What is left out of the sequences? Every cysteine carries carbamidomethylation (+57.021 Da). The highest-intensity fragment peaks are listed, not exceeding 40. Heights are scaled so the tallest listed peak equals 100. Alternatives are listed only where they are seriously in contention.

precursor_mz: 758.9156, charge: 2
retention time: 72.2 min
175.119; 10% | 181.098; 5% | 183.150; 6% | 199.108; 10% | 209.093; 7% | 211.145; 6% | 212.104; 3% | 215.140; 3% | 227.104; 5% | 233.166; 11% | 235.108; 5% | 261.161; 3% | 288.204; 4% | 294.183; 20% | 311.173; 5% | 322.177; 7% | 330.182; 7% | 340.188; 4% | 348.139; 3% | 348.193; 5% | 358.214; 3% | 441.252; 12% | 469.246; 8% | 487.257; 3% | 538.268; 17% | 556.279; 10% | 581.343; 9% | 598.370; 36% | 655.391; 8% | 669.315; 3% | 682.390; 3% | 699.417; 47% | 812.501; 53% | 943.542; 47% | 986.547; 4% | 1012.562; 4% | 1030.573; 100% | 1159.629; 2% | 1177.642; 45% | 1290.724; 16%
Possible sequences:
- EPLFSMITPNVLR | 99%
PTMs: none; Share of listed intensity explained: 87%; Bond coverage: 9 of 12; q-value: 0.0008; Source protein: Complement C3 (C3, A0A6J2C6Z1); Location: 22-34; Protein's organism: Zalophus californianus
Identified fragments: {"1030.573": "y9", "812.501": "y7", "943.542": "y8", "699.417": "y6", "1177.642": "y10", "598.370": "y5", "1290.724": "y11", "233.166": "internal LF-CO", "556.279": "b5-H2O", "199.108": "a2", "175.119": "y1", "581.343": "y5-NH3", "469.246": "b4-H2O", "209.093": "b2-H2O", "330.182": "internal LFS-H2O", "322.177": "b3-H2O", "211.145": "internal PL", "183.150": "internal PL-CO", "227.104": "b2", "235.108": "internal FS", "348.193": "internal LFS", "311.173": "internal PNV", "1012.562": "y9-H2O", "340.188": "b3", "288.204": "y2", "261.161": "internal LF", "358.214": "internal PLF", "487.257": "b4", "212.104": "internal PN", "215.140": "internal IT", "682.390": "y6-NH3", "1159.629": "y10-H2O"}

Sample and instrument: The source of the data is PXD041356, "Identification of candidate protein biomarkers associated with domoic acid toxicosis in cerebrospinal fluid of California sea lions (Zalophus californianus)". The sample was sourced from Zalophus californianus. Experimental condition: material: cerebrospinal fluid; setting: stranded animals in rehabilitation, collected post-mortem. The digestion used trypsin. Data acquired on Orbitrap Fusion Lumos.